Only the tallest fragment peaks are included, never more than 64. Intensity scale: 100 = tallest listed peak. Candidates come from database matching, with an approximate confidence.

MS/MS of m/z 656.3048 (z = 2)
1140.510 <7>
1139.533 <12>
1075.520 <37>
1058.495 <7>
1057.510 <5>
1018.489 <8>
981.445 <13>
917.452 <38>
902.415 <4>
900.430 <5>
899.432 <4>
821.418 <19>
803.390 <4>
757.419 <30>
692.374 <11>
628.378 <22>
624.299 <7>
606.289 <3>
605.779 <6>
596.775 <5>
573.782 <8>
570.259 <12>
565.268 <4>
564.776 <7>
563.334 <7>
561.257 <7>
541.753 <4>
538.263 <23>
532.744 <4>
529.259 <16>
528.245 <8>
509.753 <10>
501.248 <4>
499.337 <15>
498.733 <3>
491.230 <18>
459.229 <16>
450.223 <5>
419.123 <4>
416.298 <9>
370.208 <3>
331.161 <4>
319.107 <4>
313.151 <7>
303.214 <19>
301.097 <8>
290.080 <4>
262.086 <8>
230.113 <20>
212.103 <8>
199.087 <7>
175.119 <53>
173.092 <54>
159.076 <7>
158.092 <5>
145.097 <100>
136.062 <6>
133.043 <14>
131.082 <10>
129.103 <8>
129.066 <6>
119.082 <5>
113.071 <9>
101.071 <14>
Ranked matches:
1. TAGTC[+57.0215]EEM[+15.9949]IKR	low, 50%
2. TAGTC[+57.0215]EEM[+15.9949]LKR	low, 50%
Mass alone cannot separate the I and L versions.
Labelled peaks (top candidate):
- 175.119: y1
- 303.214: y2
- 416.298: y3
- 563.334: y4
- 692.374: y5
- 821.418: y6
- 981.445: y7
- 491.230: y7++
- 541.753: y8++
- 570.259: y9++
- 605.779: y10++
- 173.092: b2
- 230.113: b3
- 331.161: b4
- 158.092: y1-NH3
- 499.337: y4-CH4SO
- 628.378: y5-CH4SO
- 757.419: y6-CH4SO
- 917.452: y7-CH4SO
- 459.229: y7-CH4SO++
- 509.753: y8-CH4SO++
- 532.744: y8-H2O++
- 1075.520: y9-CH4SO
- 538.263: y9-CH4SO++
- 561.257: y9-H2O++
- 573.782: y10-CH4SO++
- 596.775: y10-H2O++
- 212.103: b3-H2O
- 313.151: b4-H2O
- 145.097: a2
- 101.071: int AG-CO
- 129.066: int AG
- 131.082: int GT-CO
- 159.076: int GT
- 262.086: int TC[+57.0215]
- 290.080: int C[+57.0215]E
- 301.097: int GTC[+57.0215]-H2O
- 319.107: int GTC[+57.0215]
- 419.123: int C[+57.0215]EE
- 133.043: imm(C(cam))

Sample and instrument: Sampled organism(s): Arabidopsis thaliana. The digesting enzyme was trypsin. How were the spectra acquired? On Q Exactive Plus, using HCD.